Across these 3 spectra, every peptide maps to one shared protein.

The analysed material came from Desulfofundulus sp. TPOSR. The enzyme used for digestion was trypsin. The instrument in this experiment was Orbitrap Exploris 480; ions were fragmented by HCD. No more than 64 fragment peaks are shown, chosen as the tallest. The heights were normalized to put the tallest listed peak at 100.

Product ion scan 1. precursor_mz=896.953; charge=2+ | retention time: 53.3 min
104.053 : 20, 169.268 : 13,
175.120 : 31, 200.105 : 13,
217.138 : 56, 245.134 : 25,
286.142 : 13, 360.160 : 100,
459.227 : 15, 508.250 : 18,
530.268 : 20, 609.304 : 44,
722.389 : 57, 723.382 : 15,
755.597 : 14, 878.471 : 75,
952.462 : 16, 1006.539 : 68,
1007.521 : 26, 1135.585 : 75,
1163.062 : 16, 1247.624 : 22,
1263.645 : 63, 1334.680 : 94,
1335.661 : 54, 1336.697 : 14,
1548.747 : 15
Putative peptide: MIDVAQEQGVITAFDR, 0.99
Peak identities: y1 (175.12), y4 (508.25), y5 (609.30), y6 (722.39), y8 (878.47), y9 (1006.54), y10 (1135.59), y11 (1263.65), y12 (1334.68), b2 (245.13), b3 (360.16), b4 (459.23), b5 (530.27), a2 (217.14), internal-AQ (200.11), internal-DVA (286.14), Imm-M (104.05)

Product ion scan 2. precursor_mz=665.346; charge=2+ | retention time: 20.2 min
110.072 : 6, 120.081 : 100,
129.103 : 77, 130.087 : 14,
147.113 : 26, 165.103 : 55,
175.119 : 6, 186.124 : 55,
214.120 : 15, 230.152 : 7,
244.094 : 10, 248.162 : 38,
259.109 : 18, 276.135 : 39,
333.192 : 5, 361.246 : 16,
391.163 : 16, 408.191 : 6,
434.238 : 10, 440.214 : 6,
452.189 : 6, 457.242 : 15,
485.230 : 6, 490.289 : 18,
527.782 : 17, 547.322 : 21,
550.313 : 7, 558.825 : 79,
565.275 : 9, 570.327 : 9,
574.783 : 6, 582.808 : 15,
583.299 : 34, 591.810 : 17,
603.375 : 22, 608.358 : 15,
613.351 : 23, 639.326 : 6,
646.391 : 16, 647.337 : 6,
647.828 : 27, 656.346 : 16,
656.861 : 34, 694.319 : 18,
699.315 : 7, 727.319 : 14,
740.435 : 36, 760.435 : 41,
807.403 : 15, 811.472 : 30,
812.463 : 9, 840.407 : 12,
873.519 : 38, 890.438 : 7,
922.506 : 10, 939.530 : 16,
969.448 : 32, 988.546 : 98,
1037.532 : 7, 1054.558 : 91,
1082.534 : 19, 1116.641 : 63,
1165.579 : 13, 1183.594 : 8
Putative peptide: FQDQAHLEITK, 0.99
Peak identities: y1 (147.11), y2 (248.16), y3 (361.25), y4 (490.29), y5 (603.38), y6 (740.44), y7 (811.47), y8 (939.53), y9 (1054.56), y9++ (527.78), y10++ (591.81), b2 (276.14), b3 (391.16), b6 (727.32), b7 (840.41), b8 (969.45), b8++ (485.23), b9 (1082.53), y1-H2O (129.10), y1-NH3 (130.09), y2-H2O (230.15), y8-NH3 (922.51), y9-NH3 (1037.53), y10-H2O++ (582.81), y10-NH3++ (583.30), b2-NH3 (259.11), b10-H2O (1165.58), parent-H2O++ (656.35), internal-QD (244.09), internal-DQAH (452.19), Imm-H (110.07), Imm-F (120.08)

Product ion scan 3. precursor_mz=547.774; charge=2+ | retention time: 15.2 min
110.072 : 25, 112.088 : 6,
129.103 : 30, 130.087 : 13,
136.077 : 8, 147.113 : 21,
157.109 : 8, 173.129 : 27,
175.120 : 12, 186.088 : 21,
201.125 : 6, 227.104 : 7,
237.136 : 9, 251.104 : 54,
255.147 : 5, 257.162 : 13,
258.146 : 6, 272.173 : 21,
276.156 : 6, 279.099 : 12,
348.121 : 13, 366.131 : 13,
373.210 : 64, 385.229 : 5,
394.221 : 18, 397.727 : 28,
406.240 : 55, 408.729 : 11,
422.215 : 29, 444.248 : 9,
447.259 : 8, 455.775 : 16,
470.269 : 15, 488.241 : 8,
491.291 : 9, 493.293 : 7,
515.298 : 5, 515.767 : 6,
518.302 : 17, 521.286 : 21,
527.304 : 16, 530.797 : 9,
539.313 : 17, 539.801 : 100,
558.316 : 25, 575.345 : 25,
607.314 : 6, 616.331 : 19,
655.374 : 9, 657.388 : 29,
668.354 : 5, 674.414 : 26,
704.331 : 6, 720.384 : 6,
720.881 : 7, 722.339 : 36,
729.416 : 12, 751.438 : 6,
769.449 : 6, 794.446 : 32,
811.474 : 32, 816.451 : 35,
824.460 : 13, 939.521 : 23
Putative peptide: DYSIKDPEK, 0.99
Peak identities: y1 (147.11), y2 (276.16), y3 (373.21), y4 (488.24), y5 (616.33), y6 (729.42), y7 (816.45), y7++ (408.73), b2 (279.10), b3 (366.13), b5 (607.31), b6 (722.34), y1-H2O (129.10), y1-NH3 (130.09), y2-H2O (258.15), b3-H2O (348.12), b6-H2O (704.33), a2 (251.10), internal-SIKD (444.25), Imm-Y (136.08)

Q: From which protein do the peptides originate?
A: Carbon monoxide dehydrogenase (SAMN02745219_00981, A0A1M6DNC7, Desulfofundulus thermosubterraneus).

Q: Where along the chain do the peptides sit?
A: MIDVAQEQGVITAFDR (37-52), DYSIKDPEK (135-143), FQDQAHLEITK (475-485).

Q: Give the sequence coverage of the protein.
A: 5%, that is 36 of 673 residues.